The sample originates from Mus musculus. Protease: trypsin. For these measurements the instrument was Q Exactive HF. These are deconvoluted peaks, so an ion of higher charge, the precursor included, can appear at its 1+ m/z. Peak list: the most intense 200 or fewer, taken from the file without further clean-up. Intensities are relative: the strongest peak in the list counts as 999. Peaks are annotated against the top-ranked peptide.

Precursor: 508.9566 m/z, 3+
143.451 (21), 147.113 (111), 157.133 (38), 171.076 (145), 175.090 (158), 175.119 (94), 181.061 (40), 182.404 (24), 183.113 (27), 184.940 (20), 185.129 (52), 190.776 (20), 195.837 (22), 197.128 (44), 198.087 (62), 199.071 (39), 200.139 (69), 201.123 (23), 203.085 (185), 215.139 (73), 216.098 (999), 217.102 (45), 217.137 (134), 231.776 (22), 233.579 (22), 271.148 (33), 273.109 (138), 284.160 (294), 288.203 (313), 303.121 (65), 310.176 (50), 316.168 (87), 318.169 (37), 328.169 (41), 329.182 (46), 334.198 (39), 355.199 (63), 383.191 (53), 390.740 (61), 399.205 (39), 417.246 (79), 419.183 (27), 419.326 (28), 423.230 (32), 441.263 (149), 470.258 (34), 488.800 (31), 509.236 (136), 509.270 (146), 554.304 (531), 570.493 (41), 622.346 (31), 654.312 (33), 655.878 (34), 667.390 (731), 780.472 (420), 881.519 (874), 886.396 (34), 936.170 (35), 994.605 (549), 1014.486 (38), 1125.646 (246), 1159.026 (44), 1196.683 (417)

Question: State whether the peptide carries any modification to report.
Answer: No, there is none to report.

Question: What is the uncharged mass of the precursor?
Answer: Using (m/z − 1.00728) × 3, the mass is 1523.848 Da.

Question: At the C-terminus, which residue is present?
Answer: It is arginine (R).

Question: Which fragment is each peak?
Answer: 175.119 is y1+ +R, 288.203 is y2+ +I, 417.246 is y3+ +E, 554.304 is y4+ +H, 667.390 is y5+ +L, 334.198 is y5++, 780.472 is y6+ +I, 390.740 is y6++, 881.519 is y7+ +T, 441.263 is y7++, 994.605 is y8+ +L, 1125.646 is y9+ +M, 1196.683 is y10+ +A, 216.098 is b2+ +TN, 329.182 is b3+ +I, 488.800 is y8-H2O++, 198.087 is b2-H2O+, 199.071 is b2-NH3+, 383.191 is b4-NH3+, 157.133 is int(IA-CO), 175.090 is int(AM-CO), 185.129 is int(IA), 197.128 is int(LT-H2O), 203.085 is int(AM), 215.139 is int(LT), 316.168 is int(IAM), 217.102 is b2+ iso1

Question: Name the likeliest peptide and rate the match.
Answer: TNIAMLTILHEIR (firm, 99%)